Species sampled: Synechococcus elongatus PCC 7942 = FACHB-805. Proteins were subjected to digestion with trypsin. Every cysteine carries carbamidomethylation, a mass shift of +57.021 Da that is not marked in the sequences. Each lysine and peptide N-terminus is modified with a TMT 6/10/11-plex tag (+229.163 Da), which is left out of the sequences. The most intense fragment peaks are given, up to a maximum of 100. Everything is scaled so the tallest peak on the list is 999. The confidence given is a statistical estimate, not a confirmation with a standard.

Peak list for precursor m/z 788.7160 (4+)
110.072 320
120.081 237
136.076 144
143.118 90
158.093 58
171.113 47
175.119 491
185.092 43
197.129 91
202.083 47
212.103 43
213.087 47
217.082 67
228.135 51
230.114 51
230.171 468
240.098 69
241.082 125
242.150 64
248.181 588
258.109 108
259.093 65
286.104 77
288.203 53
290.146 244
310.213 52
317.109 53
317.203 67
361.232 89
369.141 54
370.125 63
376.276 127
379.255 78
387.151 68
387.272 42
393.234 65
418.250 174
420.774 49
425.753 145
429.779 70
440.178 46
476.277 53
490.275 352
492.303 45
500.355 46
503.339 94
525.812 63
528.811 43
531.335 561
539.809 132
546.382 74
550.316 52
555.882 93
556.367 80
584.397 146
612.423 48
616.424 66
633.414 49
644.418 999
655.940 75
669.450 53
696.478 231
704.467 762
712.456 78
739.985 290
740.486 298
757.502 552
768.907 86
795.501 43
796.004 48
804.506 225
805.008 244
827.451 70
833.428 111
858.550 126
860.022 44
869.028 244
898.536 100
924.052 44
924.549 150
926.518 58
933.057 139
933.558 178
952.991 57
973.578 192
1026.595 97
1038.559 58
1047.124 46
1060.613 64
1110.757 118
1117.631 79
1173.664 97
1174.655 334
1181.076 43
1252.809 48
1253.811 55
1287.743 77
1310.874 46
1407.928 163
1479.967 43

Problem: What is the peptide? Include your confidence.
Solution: STLLLTDSGGLQEEAPSLGKPVLVLR 99%

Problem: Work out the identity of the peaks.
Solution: 175.119 is y1, 288.203 is y2, 387.272 is y3, 500.355 is y4, 696.478 is y6, 1110.757 is y8, 555.882 is y8^2, 612.423 is y9^2, 1310.874 is y10, 655.940 is y10^2, 1407.928 is y11, 704.467 is y11^2, 739.985 is y12^2, 804.506 is y13^2, 869.028 is y14^2, 933.057 is y15^2, 317.203 is b1, 418.250 is b2, 531.335 is b3, 644.418 is b4, 757.502 is b5, 858.550 is b6, 973.578 is b7, 1060.613 is b8, 1117.631 is b9, 1174.655 is b10, 1287.743 is b11, 158.093 is y1-NH3, 795.501 is y13-H2O^2, 860.022 is y14-H2O^2, 924.052 is y15-H2O^2, 924.549 is y15-NH3^2, 503.339 is a3, 616.424 is a4, 143.118 is GL-CO internal, 171.113 is GL internal, 185.092 is PS internal, 197.129 is PV internal, 202.083 is SGG internal, 217.082 is TD internal, 228.135 is GGL internal, 230.114 is QE-CO internal, 240.098 is QE-H2O internal, 241.082 is EE-H2O internal, 242.150 is LQ internal, 258.109 is QE internal, 259.093 is EE internal, 310.213 is PVL internal, 317.109 is DSGG internal, 369.141 is QEE-H2O internal, 387.151 is QEE internal, 712.456 is PSLGK internal, 230.171 is intact tag, 740.486 is y12^2 M+1, 796.004 is y13-H2O^2 M+1, 805.008 is y13^2 M+1, 933.558 is y15^2 M+1

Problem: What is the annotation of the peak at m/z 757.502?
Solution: The m/z 757.502 peak is b5, meaning the first 5 residues (STLLL), charge 1+.